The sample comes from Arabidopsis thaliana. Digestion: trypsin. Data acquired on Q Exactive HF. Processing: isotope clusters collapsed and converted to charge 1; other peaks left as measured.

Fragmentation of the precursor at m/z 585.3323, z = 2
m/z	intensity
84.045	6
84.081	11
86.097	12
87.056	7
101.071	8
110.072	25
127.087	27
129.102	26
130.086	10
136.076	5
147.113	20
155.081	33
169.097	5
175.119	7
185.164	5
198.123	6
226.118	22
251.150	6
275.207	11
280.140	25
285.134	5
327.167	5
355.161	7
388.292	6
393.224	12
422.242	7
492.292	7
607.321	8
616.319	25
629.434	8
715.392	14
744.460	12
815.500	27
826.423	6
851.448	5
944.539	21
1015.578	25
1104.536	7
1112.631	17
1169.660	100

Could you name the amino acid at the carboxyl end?
The residue is lysine (K).

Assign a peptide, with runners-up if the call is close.
GPAEADQLLKK - 99%

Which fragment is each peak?
84.045: imm E-H2O
84.081: imm K-NH3
86.097: imm L/I
101.071: imm Q
127.087: a_2
129.102: y_1-H2O
130.086: y_1-NH3
147.113: y_1
155.081: b_2
169.097: internal-PA
198.123: a_3
226.118: b_3
275.207: y_2
327.167: a_4
355.161: b_4
388.292: y_3
629.434: y_5
744.460: y_6
815.500: y_7
944.539: y_8
1015.578: y_9
1112.631: y_10